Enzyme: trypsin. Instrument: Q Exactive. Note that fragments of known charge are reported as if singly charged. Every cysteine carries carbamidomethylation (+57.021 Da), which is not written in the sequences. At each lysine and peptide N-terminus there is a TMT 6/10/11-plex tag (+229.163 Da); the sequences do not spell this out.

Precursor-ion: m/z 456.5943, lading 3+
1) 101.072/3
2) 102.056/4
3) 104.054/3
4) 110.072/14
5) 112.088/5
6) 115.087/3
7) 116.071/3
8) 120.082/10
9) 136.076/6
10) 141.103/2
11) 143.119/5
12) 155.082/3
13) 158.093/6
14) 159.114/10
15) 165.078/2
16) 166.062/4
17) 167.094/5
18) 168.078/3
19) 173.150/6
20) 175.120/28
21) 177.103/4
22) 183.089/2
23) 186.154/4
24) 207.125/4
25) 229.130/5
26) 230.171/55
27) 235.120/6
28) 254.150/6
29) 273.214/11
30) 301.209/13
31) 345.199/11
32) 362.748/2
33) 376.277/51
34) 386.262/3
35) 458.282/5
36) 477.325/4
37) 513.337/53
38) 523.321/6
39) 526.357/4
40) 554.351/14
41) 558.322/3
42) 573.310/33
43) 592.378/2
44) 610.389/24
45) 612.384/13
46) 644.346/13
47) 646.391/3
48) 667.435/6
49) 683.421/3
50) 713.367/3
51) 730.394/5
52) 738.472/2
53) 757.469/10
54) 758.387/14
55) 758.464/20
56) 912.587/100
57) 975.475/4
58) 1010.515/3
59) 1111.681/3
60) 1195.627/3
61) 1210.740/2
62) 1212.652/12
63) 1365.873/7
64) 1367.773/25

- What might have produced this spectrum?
  #1 DIDANPHK - 99%

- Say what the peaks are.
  {"376.277": "y1", "513.337": "y2", "610.389": "y3", "345.199": "b1", "458.282": "b2", "573.310": "b3", "644.346": "b4", "758.387": "b5", "592.378": "y3-H2O", "975.475": "b7-NH3", "730.394": "a5", "1367.773": "precursor", "110.072": "immonium H", "230.171": "intact tag"}

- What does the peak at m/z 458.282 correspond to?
  m/z 458.282: b2, the first 2 residues (DI), charge 1+.

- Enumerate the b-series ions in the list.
  b1, b2, b3, b4 and b5.

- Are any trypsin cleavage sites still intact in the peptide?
  Zero missed sites.